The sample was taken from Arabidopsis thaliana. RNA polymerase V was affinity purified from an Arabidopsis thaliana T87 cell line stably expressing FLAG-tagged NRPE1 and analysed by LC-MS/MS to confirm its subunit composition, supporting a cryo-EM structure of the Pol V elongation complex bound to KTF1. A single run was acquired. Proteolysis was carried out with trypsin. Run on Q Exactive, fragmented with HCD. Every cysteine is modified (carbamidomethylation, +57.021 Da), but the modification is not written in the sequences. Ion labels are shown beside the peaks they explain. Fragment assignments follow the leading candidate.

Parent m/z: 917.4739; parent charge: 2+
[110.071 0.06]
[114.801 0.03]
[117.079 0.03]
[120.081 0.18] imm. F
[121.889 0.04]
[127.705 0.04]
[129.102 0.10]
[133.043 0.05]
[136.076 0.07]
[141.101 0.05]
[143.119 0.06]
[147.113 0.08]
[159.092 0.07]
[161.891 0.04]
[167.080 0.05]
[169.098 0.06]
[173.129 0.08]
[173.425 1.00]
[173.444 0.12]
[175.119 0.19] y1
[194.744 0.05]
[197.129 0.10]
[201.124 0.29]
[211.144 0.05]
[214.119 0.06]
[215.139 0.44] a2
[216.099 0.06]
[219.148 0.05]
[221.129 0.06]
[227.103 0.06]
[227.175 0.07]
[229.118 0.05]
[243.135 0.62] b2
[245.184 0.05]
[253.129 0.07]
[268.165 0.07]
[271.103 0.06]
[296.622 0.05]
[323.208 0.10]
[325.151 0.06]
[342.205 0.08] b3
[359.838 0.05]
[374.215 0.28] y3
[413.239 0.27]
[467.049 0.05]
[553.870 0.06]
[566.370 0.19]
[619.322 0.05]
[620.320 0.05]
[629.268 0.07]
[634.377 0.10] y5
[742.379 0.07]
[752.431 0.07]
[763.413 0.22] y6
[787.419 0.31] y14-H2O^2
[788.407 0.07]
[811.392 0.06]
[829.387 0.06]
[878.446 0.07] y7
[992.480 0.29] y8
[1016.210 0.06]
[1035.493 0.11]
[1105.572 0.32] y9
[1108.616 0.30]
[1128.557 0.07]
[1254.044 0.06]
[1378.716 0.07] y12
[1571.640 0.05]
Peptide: IEVNSSVLNDEFIAQR - 0.99
Theoretical neutral mass: 1832.9268 Da; Cleavages seen: 10 of 15; Observed mass: 1832.933 Da; Residues the ladder does not order: I1-E2, S5-V7, F12-I13, A14-Q15